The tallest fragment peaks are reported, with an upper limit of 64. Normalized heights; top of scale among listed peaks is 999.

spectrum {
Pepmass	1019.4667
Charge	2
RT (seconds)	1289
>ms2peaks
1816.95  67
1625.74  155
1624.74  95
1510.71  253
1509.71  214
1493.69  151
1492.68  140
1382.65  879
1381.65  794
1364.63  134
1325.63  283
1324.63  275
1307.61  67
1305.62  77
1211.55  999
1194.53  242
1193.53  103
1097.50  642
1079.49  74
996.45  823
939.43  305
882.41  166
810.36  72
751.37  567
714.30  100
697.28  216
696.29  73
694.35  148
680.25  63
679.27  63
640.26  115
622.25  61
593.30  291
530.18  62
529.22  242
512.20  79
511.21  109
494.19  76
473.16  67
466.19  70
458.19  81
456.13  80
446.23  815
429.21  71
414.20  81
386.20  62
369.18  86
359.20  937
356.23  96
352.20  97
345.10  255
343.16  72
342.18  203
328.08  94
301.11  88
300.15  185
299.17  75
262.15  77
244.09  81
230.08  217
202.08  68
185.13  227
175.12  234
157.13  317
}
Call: ALDNDQGLNTGGMGTFSPSR (prob. 99%)
PTMs: none; Formula: C83H132N26O32S; Calculated monoisotopic mass: 2036.9222 Da; Backbone bonds with an ion: 18 of 19; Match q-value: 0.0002; Protein match: Phosphoribosylamine--glycine ligase (purD, A3DEU8); Residues: 216-235; Species: Acetivibrio thermocellus; Precursor neutral mass: 2036.919 Da
Interpreted peaks:
  175.12 y1
  262.15 y2
  359.20 y3
  446.23 y4
  593.30 y5
  694.35 y6
  751.37 y7
  882.41 y8
  939.43 y9
  996.45 y10
  1097.50 y11
  1211.55 y12
  1324.63 y13
  1381.65 y14
  1509.71 y15
  1624.74 y16
  185.13 b2
  300.15 b3
  414.20 b4
  529.22 b5
  714.30 b7
  342.18 y3-NH3
  429.21 y4-NH3
  1079.49 y11-H2O
  1193.53 y12-H2O
  1194.53 y12-NH3
  1364.63 y14-NH3
  1492.68 y15-NH3
  511.21 b5-H2O
  512.20 b5-NH3
  640.26 b6-NH3
  696.29 b7-H2O
  697.28 b7-NH3
  810.36 b8-NH3
  157.13 a2
  386.20 a4
  202.08 internal DN-CO
  230.08 internal DN
  244.09 internal DQ
  299.17 internal QGL
  301.11 internal DQG
  343.16 internal LDN
  345.10 internal DND
  458.19 internal LDND
  473.16 internal DNDQ
  1325.63 y13 13C
  1382.65 y14 13C
  1493.69 y15-NH3 13C
  1510.71 y15 13C
  1625.74 y16 13C

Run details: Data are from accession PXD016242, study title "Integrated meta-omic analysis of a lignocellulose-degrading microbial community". Enzymatic digestion was performed using trypsin. Acquisition: HCD on Q Exactive.